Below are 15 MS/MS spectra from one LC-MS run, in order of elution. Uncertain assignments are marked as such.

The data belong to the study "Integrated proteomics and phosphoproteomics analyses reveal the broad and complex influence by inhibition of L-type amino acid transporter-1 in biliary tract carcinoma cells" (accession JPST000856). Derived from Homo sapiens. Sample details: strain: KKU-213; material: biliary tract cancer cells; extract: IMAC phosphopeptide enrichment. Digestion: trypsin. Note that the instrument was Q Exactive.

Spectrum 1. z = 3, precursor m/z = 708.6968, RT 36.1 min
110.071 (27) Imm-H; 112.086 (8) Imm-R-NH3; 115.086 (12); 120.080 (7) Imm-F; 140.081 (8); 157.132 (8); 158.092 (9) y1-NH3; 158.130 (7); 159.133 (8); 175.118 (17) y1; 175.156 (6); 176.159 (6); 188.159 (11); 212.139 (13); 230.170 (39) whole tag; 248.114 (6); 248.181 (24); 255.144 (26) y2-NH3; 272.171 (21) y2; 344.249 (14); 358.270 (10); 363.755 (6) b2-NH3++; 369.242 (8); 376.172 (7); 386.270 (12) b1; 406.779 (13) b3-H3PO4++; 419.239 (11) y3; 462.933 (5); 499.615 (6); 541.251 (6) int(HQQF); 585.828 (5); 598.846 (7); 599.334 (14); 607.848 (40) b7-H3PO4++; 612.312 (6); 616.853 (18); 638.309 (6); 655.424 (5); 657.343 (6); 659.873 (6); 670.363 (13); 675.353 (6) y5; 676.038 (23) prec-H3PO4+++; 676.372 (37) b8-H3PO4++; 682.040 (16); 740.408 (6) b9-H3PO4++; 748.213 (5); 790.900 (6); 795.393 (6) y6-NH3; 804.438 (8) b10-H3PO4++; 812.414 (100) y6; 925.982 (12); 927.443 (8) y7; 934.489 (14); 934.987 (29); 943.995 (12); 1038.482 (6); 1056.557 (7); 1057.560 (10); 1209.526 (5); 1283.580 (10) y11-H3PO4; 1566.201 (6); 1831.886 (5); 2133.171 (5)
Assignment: [TMT6plex]-RK[TMT6plex]S[Phospho]GETDHQQFPR [95%]

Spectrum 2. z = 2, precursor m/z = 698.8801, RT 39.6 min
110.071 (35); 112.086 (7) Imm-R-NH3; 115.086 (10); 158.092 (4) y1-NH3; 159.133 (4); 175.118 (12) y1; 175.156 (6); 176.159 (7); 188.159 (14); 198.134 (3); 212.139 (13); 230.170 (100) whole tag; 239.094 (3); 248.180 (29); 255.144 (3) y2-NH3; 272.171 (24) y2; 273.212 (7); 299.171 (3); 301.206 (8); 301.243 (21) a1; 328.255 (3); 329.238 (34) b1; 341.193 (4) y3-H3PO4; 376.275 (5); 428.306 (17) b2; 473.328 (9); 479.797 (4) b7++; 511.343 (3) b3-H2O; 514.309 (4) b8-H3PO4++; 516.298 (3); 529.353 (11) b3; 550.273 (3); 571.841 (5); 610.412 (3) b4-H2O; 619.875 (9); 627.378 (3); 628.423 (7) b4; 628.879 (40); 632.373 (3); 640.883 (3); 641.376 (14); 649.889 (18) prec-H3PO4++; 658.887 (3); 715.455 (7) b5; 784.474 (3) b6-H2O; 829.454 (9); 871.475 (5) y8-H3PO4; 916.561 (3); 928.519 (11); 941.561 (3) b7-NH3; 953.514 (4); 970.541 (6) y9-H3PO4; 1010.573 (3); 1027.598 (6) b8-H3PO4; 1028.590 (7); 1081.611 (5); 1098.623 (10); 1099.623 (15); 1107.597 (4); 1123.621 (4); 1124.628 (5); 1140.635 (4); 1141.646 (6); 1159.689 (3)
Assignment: [TMT6plex]-VVTVSSRS[Phospho]PR [99%]

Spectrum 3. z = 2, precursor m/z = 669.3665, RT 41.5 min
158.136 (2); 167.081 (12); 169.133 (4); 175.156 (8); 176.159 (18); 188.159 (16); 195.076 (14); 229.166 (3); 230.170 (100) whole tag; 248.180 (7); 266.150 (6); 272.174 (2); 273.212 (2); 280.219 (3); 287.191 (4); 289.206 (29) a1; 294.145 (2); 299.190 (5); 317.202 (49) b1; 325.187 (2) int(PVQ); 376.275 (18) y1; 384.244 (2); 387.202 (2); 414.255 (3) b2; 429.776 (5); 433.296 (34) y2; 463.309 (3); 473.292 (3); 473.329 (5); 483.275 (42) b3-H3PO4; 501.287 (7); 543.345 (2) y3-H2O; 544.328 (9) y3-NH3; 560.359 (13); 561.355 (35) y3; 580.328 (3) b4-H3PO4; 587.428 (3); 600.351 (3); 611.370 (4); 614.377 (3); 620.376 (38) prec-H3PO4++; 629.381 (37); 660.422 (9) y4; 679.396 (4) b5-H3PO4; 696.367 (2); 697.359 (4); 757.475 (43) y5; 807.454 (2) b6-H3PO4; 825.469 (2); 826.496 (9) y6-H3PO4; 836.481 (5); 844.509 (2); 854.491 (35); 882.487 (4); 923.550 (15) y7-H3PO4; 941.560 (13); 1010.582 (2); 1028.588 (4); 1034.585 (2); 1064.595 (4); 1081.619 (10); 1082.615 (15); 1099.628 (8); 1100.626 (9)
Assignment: [TMT6plex]-SPS[Phospho]PVQGK[TMT6plex] [95%]

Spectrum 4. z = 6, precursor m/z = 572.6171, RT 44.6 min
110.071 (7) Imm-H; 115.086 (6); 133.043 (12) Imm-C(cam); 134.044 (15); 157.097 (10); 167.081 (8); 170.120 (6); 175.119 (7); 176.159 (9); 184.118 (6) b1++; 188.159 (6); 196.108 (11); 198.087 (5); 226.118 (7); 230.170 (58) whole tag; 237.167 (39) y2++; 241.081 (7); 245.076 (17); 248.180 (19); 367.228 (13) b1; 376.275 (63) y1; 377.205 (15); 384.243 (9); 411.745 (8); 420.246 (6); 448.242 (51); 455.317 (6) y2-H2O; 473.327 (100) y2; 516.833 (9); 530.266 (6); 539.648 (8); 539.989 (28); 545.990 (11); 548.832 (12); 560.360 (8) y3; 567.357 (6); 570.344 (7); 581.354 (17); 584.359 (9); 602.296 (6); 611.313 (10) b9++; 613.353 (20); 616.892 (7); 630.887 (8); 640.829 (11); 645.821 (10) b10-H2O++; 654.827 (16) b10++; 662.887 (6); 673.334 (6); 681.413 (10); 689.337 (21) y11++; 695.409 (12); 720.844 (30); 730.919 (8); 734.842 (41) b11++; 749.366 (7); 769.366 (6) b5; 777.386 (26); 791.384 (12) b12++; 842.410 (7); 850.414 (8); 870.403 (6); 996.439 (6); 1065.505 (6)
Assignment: [TMT6plex]-HGSEEARPQSC[Carbamidomethyl]LVGSATGRPGGEGS[Phospho]PSPK[TMT6plex] [35%]; alternatively [TMT6plex]-HGSEEARPQSC[Carbamidomethyl]LVGS[Phospho]ATGRPGGEGSPSPK[TMT6plex] [20%]; alternatively [TMT6plex]-HGSEEARPQSC[Carbamidomethyl]LVGSATGRPGGEGSPS[Phospho]PK[TMT6plex] [20%]; alternatively [TMT6plex]-HGSEEARPQSC[Carbamidomethyl]LVGSAT[Phospho]GRPGGEGSPSPK[TMT6plex] [10%]

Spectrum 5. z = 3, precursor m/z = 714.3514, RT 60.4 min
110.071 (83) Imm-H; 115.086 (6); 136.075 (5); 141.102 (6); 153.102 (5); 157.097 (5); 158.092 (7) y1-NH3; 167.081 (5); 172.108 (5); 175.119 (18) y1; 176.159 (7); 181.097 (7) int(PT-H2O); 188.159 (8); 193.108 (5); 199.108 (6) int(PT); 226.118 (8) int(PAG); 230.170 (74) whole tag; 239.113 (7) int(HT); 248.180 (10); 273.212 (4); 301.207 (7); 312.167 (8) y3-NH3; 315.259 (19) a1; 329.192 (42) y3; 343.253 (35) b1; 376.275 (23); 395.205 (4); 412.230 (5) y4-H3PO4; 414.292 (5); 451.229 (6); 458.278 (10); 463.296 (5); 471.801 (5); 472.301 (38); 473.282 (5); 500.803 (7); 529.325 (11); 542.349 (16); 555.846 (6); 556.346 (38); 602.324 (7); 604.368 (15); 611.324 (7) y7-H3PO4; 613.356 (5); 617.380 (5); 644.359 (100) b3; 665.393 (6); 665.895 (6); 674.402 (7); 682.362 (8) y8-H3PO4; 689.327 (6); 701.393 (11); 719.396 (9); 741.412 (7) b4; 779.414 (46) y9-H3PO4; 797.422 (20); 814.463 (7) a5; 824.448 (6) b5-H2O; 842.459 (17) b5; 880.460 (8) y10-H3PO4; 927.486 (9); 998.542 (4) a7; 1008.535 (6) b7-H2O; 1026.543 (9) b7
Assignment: [TMT6plex]-IWDPTPSHTPAGAAT[Phospho]PGR [95%]

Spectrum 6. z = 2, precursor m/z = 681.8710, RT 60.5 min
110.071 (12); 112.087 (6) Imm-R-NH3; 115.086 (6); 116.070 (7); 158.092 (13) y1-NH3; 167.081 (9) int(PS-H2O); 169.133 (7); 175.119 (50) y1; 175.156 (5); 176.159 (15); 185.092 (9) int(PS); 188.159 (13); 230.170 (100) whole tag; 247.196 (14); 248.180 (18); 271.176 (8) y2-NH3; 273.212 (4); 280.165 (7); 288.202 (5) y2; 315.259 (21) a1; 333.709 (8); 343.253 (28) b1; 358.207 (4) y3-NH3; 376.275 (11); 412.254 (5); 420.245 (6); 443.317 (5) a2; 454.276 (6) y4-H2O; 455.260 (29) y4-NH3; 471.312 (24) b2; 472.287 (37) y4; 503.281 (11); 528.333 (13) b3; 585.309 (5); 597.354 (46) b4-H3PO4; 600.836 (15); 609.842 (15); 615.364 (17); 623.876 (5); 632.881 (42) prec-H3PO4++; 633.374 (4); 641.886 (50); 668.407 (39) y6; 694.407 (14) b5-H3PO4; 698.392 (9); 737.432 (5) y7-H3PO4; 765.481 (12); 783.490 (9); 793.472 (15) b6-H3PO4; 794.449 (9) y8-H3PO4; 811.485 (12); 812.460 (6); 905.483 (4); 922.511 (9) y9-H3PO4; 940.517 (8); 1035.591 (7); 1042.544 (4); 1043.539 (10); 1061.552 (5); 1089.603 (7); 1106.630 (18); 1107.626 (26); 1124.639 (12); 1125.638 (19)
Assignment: [TMT6plex]-LQGS[Phospho]PVPSLR [99%]

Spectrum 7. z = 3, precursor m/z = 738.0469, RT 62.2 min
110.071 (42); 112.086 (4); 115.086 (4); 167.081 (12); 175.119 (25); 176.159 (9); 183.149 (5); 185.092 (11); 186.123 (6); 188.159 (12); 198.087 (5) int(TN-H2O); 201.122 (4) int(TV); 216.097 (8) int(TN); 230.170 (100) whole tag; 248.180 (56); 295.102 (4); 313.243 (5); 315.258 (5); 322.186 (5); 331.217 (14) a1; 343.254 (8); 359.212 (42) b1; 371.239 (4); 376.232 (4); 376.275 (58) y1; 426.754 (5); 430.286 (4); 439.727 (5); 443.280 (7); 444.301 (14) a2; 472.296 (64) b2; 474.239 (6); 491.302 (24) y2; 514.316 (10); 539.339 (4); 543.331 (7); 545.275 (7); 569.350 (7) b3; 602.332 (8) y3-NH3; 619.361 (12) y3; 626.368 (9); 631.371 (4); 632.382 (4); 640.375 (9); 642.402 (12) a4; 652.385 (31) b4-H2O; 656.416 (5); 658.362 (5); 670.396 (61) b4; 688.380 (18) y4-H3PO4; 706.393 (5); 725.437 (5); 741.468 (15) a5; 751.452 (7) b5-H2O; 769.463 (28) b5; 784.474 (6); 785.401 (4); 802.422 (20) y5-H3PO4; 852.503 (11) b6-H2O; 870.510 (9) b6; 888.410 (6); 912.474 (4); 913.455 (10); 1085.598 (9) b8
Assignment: [TMT6plex]-ELPTVTTNVQNS[Phospho]QDK[TMT6plex] [98%]

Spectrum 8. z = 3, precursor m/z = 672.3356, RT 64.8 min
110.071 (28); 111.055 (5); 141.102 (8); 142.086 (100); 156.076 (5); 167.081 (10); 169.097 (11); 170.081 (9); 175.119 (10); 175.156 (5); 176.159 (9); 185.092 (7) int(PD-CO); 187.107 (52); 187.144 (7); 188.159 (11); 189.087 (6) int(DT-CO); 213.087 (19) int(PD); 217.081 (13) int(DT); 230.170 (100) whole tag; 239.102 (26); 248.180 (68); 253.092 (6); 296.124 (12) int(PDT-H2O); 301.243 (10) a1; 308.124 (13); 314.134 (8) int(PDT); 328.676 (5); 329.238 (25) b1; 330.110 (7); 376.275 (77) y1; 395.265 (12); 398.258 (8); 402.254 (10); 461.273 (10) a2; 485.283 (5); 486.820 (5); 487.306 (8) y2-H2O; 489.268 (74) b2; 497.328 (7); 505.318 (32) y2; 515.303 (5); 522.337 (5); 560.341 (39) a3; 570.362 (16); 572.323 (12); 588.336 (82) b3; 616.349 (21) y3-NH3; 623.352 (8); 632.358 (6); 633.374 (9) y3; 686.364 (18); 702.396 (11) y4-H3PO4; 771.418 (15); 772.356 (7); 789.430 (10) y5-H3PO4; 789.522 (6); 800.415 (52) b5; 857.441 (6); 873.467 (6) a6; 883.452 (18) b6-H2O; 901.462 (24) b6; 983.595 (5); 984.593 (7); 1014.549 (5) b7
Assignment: [TMT6plex]-VC[Carbamidomethyl]VPDTLNSS[Phospho]QEK[TMT6plex] [70%]; alternatively [TMT6plex]-VC[Carbamidomethyl]VPDTLNS[Phospho]SQEK[TMT6plex] [30%]

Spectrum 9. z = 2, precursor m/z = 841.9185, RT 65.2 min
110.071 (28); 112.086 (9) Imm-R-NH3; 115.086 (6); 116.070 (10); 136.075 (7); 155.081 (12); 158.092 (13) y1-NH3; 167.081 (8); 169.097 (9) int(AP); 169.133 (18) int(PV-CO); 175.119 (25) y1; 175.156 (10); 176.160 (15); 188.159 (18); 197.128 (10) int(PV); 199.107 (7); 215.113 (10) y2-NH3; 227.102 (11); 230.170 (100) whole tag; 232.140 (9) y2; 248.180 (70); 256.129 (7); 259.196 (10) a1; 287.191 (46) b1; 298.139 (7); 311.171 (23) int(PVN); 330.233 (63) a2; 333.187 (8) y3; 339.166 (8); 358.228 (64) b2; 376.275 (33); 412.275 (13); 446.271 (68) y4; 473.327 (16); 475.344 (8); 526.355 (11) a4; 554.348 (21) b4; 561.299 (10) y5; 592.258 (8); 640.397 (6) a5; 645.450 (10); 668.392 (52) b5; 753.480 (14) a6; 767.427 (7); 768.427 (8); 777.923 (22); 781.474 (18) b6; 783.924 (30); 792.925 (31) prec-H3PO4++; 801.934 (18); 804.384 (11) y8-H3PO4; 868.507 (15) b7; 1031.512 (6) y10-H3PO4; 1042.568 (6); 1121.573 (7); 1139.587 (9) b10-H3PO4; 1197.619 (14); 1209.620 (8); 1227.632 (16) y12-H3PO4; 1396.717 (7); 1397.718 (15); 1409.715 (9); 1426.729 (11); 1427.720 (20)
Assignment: [TMT6plex]-GAPVNISSS[Phospho]DLTGR [60%]; alternatively [TMT6plex]-GAPVNISS[Phospho]SDLTGR [35%]

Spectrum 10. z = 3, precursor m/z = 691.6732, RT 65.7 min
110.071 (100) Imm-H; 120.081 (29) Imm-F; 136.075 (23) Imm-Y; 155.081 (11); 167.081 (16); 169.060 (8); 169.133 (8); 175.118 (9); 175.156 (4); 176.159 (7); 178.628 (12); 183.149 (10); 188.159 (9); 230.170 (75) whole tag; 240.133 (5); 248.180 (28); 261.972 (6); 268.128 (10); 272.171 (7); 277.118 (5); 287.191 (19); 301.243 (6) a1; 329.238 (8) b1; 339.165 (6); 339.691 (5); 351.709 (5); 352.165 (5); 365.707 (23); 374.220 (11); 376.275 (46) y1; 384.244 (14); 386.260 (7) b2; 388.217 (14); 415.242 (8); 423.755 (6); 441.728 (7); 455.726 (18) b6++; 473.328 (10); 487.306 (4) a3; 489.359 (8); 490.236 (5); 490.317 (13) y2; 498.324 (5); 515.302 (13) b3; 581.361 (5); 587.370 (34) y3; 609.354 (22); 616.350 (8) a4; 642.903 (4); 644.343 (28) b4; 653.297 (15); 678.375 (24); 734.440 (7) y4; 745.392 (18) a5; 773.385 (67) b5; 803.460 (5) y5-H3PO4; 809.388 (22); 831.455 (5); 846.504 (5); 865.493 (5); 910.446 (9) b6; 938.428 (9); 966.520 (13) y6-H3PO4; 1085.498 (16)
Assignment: [TMT6plex]-VGEEEHVYS[Phospho]FPNK[TMT6plex] [98%]

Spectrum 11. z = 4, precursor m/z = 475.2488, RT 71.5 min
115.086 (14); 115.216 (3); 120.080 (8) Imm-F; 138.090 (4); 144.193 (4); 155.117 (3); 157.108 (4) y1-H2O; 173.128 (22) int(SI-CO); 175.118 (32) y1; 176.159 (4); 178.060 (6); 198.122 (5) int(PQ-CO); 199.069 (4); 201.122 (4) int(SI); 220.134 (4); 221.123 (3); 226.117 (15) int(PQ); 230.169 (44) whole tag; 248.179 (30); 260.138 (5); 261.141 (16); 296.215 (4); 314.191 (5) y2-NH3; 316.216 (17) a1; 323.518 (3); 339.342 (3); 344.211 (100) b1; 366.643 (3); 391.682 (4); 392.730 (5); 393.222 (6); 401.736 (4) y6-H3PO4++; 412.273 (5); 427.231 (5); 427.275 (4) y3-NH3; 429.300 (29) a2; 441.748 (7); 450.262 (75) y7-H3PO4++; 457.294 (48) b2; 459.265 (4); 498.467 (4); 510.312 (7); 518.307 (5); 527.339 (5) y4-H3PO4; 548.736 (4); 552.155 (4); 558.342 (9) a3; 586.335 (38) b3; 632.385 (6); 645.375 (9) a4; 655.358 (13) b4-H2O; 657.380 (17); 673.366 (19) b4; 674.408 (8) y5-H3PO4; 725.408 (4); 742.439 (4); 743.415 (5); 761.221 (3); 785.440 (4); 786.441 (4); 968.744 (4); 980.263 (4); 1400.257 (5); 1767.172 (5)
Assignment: [TMT6plex]-NLESIDPQFT[Phospho]IRR [99%]

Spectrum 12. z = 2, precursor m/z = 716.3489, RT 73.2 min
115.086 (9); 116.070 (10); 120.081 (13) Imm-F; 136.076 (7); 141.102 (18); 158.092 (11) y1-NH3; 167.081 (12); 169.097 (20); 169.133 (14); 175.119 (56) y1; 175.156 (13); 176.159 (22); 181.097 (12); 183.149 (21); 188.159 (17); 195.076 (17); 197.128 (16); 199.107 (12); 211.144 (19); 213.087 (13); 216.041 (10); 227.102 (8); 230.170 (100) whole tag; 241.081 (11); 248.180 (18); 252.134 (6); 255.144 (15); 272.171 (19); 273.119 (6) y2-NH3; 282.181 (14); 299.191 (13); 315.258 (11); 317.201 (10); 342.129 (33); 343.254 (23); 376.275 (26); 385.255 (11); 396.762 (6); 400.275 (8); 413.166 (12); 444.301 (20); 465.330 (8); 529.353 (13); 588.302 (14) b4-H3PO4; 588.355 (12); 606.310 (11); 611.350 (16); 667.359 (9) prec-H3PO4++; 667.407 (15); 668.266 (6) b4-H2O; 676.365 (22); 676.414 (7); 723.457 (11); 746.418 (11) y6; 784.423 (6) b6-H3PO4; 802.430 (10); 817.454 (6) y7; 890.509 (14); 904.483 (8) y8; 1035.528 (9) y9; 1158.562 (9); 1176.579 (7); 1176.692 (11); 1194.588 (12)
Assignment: [TMT6plex]-S[Phospho]MSAPVIFDR [98%]

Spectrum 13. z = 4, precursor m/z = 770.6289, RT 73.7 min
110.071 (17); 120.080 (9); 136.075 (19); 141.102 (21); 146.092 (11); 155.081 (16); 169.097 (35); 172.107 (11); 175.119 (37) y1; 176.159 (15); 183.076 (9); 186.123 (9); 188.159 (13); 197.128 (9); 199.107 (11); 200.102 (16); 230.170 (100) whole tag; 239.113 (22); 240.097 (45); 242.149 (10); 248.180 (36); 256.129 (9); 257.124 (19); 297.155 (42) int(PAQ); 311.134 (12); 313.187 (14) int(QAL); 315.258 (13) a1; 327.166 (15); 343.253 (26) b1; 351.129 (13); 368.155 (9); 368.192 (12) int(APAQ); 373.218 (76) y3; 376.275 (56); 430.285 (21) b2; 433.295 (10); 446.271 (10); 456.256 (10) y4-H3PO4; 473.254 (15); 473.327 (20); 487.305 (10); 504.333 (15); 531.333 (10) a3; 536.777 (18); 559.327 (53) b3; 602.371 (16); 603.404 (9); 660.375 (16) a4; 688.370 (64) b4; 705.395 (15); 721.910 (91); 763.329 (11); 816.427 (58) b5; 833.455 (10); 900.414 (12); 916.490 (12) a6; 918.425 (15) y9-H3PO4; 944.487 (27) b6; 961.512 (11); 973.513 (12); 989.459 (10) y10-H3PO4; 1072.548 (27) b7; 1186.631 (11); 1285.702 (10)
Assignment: [TMT6plex]-ISEEQQQLQQALAPAQASSNSST[Phospho]PTR [80%]

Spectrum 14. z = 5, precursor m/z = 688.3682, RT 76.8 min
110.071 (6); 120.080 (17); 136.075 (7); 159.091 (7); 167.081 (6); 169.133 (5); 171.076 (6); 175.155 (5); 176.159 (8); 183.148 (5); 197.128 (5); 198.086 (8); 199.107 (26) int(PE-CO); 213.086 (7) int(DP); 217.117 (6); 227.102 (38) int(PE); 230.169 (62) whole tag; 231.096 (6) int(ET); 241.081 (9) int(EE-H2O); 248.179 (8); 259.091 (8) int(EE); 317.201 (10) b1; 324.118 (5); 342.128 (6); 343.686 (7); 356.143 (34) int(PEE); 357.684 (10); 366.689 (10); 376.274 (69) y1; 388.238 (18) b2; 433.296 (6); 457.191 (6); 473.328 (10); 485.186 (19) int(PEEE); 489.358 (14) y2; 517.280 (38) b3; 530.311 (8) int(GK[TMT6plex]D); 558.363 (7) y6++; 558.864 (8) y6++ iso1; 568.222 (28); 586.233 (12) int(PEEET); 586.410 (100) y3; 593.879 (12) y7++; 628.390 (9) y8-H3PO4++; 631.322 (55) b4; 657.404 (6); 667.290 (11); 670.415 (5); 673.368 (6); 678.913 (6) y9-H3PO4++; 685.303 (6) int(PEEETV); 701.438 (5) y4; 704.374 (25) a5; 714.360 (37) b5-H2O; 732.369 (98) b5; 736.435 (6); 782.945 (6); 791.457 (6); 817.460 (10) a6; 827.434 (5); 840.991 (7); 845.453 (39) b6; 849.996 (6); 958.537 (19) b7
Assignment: [TMT6plex]-SAENTILPEEETVVQNTS[Phospho]AGK[TMT6plex]DPLK[TMT6plex] [85%]; alternatively [TMT6plex]-SAENTILPEEETVVQNT[Phospho]SAGK[TMT6plex]DPLK[TMT6plex] [10%]

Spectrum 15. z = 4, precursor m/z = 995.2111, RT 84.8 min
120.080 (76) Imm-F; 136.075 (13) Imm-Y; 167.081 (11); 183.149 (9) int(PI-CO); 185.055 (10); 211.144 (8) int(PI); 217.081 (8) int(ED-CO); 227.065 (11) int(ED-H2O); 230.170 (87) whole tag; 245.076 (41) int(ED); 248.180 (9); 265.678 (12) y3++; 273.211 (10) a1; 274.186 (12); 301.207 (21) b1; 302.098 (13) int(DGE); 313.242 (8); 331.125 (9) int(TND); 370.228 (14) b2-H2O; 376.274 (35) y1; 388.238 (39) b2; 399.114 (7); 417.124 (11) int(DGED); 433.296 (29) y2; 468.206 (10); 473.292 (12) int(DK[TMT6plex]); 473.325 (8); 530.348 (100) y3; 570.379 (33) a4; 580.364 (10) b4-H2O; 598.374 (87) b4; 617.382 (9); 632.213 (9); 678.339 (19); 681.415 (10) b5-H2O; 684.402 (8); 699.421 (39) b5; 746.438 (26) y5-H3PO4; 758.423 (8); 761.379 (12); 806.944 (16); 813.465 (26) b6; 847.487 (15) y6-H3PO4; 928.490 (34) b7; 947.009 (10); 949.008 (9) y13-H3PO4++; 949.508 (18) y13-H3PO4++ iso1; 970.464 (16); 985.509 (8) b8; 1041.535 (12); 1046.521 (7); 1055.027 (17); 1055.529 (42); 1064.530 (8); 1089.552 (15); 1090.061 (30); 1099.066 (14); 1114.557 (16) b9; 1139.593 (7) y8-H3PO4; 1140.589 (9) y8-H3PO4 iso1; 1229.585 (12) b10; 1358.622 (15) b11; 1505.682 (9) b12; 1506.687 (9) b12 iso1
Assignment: [TMT6plex]-ASPITNDGEDEFVPS[Phospho]DGLDK[TMT6plex]DEYTFS[Phospho]PGK[TMT6plex] [80%]; alternatively [TMT6plex]-ASPITNDGEDEFVPS[Phospho]DGLDK[TMT6plex]DEYT[Phospho]FSPGK[TMT6plex] [20%]